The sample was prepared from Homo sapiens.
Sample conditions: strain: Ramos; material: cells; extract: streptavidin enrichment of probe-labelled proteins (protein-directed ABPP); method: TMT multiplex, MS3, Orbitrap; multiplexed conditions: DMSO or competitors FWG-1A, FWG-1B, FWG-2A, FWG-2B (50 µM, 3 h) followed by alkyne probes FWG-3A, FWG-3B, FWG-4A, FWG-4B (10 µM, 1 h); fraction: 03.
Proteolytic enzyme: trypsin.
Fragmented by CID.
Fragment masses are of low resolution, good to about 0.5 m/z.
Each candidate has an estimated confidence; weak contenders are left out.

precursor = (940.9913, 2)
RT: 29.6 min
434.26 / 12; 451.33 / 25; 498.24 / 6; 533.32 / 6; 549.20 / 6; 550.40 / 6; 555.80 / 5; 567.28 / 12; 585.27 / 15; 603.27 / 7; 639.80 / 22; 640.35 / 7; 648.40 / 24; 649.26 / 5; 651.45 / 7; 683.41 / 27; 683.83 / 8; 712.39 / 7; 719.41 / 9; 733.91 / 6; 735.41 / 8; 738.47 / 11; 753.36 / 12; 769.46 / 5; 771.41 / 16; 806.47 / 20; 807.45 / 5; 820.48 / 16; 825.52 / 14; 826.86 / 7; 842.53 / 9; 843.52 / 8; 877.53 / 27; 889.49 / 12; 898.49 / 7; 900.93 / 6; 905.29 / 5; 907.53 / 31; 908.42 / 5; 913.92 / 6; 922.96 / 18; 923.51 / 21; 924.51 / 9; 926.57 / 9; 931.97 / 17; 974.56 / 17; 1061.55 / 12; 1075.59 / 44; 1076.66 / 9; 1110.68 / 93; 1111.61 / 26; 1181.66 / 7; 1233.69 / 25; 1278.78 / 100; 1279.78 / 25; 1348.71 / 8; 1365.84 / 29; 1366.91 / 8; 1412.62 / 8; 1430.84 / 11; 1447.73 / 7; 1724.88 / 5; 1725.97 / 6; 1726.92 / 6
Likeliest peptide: EVDATSPAPSTSSTVK(tmtpro)
Posterior probability: 99%
Molecular formula: C73[13C]7H134N18[15N]2O31; Precursor mass error: -1.0 ppm; Share of listed intensity explained: 53%; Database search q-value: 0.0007; Protein: Gamma-interferon-inducible protein 16 (IFI16, Q16666); Position in protein: 101-116; Species: Homo sapiens; Precursor neutral mass: 1879.968 Da; Residues whose order the peaks leave open: E1-D3, P9-S10
Labelled peaks:
434.26 / 12 <y1-NH3+>; 451.33 / 25 <y1+>; 498.24 / 6 <b5-H2O+>; 533.32 / 6 <y2-NH3+>; 549.20 / 6 <?>; 550.40 / 6 <y2+>; 555.80 / 5 <y8++>; 567.28 / 12 <?>; 585.27 / 15 <b6-H2O+>; 603.27 / 7 <b6+>; 639.80 / 22 <?>; 640.35 / 7 <?>; 648.40 / 24 <?>; 649.26 / 5 <?>; 651.45 / 7 <y3+>; 683.41 / 27 <y11++>; 683.83 / 8 <?>; 712.39 / 7 <?>; 719.41 / 9 <?>; 733.91 / 6 <y12++>; 735.41 / 8 <?>; 738.47 / 11 <y4+>; 753.36 / 12 <b8-H2O+>; 769.46 / 5 <y13++>; 771.41 / 16 <b8+>; 806.47 / 20 <?>; 807.45 / 5 <?>; 820.48 / 16 <?>; 825.52 / 14 <y5+>; 826.86 / 7 <?>; 842.53 / 9 <?>; 843.52 / 8 <?>; 877.53 / 27 <?>; 889.49 / 12 <?>; 898.49 / 7 <?>; 900.93 / 6 <?>; 905.29 / 5 <?>; 907.53 / 31 <?>; 908.42 / 5 <?>; 913.92 / 6 <?>; 922.96 / 18 <?>; 923.51 / 21 <?>; 924.51 / 9 <?>; 926.57 / 9 <y6+>; 931.97 / 17 <prec-H2O++>; 974.56 / 17 <?>; 1061.55 / 12 <?>; 1075.59 / 44 <?>; 1076.66 / 9 <?>; 1110.68 / 93 <y8+>; 1111.61 / 26 <y8+ isotope>; 1181.66 / 7 <y9+>; 1233.69 / 25 <?>; 1278.78 / 100 <y10+>; 1279.78 / 25 <y10+ isotope>; 1348.71 / 8 <y11-NH3+>; 1365.84 / 29 <y11+>; 1366.91 / 8 <y11+ isotope>; 1412.62 / 8 <b15-H2O+>; 1430.84 / 11 <b15+>; 1447.73 / 7 <?>; 1724.88 / 5 <?>; 1725.97 / 6 <?>; 1726.92 / 6 <?>